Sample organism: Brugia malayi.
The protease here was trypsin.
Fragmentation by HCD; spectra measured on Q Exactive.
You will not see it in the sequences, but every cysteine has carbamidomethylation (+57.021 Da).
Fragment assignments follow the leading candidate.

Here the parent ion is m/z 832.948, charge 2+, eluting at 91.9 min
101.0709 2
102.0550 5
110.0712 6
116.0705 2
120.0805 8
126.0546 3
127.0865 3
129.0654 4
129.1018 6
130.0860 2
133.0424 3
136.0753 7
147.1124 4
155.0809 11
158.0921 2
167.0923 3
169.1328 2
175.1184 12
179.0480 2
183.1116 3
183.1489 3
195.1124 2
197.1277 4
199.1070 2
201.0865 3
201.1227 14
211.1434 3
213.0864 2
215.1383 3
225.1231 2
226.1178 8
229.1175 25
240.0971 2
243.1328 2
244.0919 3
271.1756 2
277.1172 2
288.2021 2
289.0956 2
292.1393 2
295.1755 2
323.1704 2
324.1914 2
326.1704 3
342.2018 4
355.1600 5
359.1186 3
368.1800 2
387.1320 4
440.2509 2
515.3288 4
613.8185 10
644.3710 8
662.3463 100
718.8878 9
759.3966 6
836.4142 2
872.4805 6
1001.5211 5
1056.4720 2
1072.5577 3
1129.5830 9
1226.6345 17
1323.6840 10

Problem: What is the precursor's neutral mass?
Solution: 1663.881 Da. Working: subtract the proton mass 1.00728 from the m/z, then multiply by 2.

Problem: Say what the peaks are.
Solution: internal GA-CO at 101.0709, immonium E at 102.0550, internal PG-CO at 127.0865, internal GA at 129.0654, internal PG at 155.0809, y1-NH3 at 158.0921, y1 at 175.1184, internal LP-CO at 183.1489, internal PP at 195.1124, internal AE at 201.0865, a2 at 201.1227, internal LP at 211.1434, internal EL-CO at 215.1383, internal EL-H2O at 225.1231, internal PGA at 226.1178, b2 at 229.1175, internal EL at 243.1328, internal EN at 244.0919, y2-NH3 at 271.1756, y2 at 288.2021, internal PPGA at 323.1704, b3-H2O at 324.1914, b3 at 342.2018, internal PGAE at 355.1600, internal DEN at 359.1186, y4 at 515.3288, y11++ at 613.8185, y5 at 644.3710, y12++ at 662.3463, y13++ at 718.8878, y6 at 759.3966, y7 at 872.4805, y8 at 1001.5211, y9 at 1072.5577, y10 at 1129.5830, y11 at 1226.6345, y12 at 1323.6840

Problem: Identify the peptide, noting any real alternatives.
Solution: VELPPGAELDENLLR
P(correct): 99%
Runners-up: nothing close

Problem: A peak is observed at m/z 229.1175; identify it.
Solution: m/z: 229.1175 | Ion: b2 | Description: the first 2 residues (VE), charge 1+

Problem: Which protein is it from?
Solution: E1 ubiquitin-activating enzyme (Bma-uba-1, A0A1I9G3P0), residues 384 to 398 (other genes whose proteins hold it: 1).

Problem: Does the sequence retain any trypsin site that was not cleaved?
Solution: None.

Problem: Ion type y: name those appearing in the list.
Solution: y1, y2, y4, y5, y6, y7, y8, y9, y10, y11, y12 and y13.